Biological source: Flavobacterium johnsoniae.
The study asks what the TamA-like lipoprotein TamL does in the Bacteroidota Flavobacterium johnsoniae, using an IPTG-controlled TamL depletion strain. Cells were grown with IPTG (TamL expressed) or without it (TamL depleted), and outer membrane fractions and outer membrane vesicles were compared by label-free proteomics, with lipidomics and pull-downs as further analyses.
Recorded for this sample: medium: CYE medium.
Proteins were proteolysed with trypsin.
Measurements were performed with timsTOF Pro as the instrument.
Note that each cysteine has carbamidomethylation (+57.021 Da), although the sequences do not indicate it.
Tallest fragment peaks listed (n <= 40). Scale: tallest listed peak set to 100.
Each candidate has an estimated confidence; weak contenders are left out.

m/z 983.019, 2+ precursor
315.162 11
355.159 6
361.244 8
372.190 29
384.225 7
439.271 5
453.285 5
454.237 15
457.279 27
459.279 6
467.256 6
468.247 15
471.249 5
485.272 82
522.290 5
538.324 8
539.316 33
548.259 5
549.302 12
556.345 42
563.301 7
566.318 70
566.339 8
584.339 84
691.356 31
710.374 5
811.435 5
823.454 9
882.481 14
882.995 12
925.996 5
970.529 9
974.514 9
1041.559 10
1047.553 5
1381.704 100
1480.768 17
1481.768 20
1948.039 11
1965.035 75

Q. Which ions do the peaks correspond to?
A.
  315.162 b3
  355.159 b4-NH3
  361.244 y3
  372.190 b4
  457.279 a5
  467.256 b5-H2O
  468.247 b5-NH3
  485.272 b5
  556.345 a6
  563.301 y5
  584.339 b6
  691.356 y12²⁺
  710.374 y6
  823.454 y7
  882.481 y16²⁺
  925.996 y17²⁺
  970.529 y8
  974.514 parent-NH3²⁺
  1041.559 y9
  1381.704 y12
  1480.768 y13
  1481.768 y13 isotope
  1965.035 parent

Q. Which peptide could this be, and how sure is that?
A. NSIGIVPQDAFLFSDTIK
How sure: high, 99%

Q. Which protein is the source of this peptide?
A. ATP-binding cassette, subfamily B (SAMN05444388_10661, A0A1M5PVC2), residues 424 to 441.

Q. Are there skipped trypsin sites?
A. No.

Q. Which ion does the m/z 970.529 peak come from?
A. The peak at m/z 970.529 belongs to y8, i.e. the last 8 residues (FLFSDTIK), charge 1+.